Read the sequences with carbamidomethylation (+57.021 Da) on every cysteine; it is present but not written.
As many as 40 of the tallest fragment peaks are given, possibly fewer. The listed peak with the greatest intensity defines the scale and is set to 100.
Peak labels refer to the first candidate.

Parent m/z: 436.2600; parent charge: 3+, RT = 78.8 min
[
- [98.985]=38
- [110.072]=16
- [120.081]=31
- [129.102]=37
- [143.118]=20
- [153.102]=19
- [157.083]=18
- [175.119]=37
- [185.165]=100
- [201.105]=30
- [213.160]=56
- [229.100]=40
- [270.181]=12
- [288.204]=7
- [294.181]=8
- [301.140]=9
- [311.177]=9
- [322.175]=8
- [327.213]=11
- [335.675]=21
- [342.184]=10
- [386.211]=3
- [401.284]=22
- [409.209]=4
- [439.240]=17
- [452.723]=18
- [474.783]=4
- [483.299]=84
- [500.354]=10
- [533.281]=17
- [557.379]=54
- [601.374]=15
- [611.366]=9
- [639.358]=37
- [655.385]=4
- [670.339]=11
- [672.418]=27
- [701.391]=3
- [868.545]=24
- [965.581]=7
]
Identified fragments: y1 175.119 | a2 201.105 | b2 229.100 | int PPV 294.181 | b3 342.184 | b4 439.240 | y9-17^2 474.783 | y9^2 483.299 | y5 601.374 | y6-17 655.385 | y6 672.418 | y8 868.545 | y9 965.581
Interpretation: PMLPPVANALKR
Est. probability: 99%
Also possible: none in contention
Formula: C59H103N17O14S | Monoisotopic mass: 1305.7591 Da | Mass error: -0.7 ppm | Explained intensity: 34% | Bond coverage: 6 of 11 | From protein: RutC family protein C23G10.2 (C23G10.2, Q10121) | Species: Caenorhabditis elegans
Further peaks fit a co-eluting peptide: GLRPSQIGVILR (3+, m/z 436.94): y2 288.204 | b3 327.213 | y3 401.284 | y4 500.354 | y5 557.379 | b6 639.358

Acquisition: The material is from Caenorhabditis elegans. Experimental condition: material: whole worms; extract: tryptic digest of worm lysate. The digesting enzyme was trypsin. Mass spectrometer used: Q Exactive.